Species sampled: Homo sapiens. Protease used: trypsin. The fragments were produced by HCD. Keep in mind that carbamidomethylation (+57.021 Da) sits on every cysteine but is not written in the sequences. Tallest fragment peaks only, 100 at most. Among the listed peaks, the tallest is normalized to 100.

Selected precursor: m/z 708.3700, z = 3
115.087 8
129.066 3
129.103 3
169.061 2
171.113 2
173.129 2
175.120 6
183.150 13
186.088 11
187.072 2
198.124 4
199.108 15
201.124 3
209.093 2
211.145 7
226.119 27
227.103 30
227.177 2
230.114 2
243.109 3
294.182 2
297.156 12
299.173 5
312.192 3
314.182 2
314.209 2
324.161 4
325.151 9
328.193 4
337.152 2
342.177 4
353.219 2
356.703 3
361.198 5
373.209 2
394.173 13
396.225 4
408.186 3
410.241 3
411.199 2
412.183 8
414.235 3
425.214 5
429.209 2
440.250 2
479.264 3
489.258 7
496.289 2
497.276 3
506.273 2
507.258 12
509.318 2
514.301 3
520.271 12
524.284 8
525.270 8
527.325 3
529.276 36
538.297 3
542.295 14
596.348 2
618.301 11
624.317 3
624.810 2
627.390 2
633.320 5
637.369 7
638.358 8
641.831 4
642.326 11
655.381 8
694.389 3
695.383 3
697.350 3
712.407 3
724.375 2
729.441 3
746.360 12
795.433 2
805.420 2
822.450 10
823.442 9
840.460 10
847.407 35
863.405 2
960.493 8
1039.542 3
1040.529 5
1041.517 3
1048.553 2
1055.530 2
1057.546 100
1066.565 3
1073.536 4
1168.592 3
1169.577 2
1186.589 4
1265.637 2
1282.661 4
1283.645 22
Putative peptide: QGGVSLLGQPQ(deam)PLTQEQWR
Probability correct: 0.99
Intensity explained: 77%; Protein match: Connector enhancer of kinase suppressor of ras 1 (CNKSR1, Q969H4); Position in protein: 586-604; Precursor neutral mass: 2122.088 Da; Residues whose order the peaks leave open: Q1-G2
Peaks accounted for: 169.061 [b2-NH3], 171.113 [internal-LG], 173.129 [internal-SL-CO], 175.120 [y1], 183.150 [internal-PL-CO], 186.088 [b2], 198.124 [internal-QP-CO], 199.108 [internal-PQ(deam)-CO], 201.124 [internal-SL], 211.145 [internal-PL], 226.119 [internal-QP], 227.103 [internal-PQ(deam)], 227.177 [internal-LL], 230.114 [internal-TQ], 243.109 [b3], 294.182 [internal-PLT-H2O], 299.173 [internal-LGQ], 312.192 [internal-PLT], 314.182 [a4], 314.209 [internal-SLL], 325.151 [b4-NH3], 342.177 [b4], 361.198 [y2], 396.225 [internal-LGQP], 411.199 [b5-H2O], 412.183 [b5-NH3], 429.209 [b5], 440.250 [internal-PLTQ], 489.258 [y3], 514.301 [a6], 520.271 [y8-H2O++], 524.284 [b6-H2O], 525.270 [b6-NH3], 529.276 [y8++], 542.295 [b6], 618.301 [y4], 633.320 [y10-H2O++], 637.369 [b7-H2O], 638.358 [b7-NH3], 642.326 [y10++], 655.381 [b7], 694.389 [b8-H2O], 697.350 [y11-H2O++], 712.407 [b8], 746.360 [y5], 822.450 [b9-H2O], 840.460 [b9], 847.407 [y6], 960.493 [y7], 1039.542 [y8-H2O], 1048.553 [b11-H2O], 1057.546 [y8], 1066.565 [b11], 1186.589 [y9], 1265.637 [y10-H2O], 1283.645 [y10]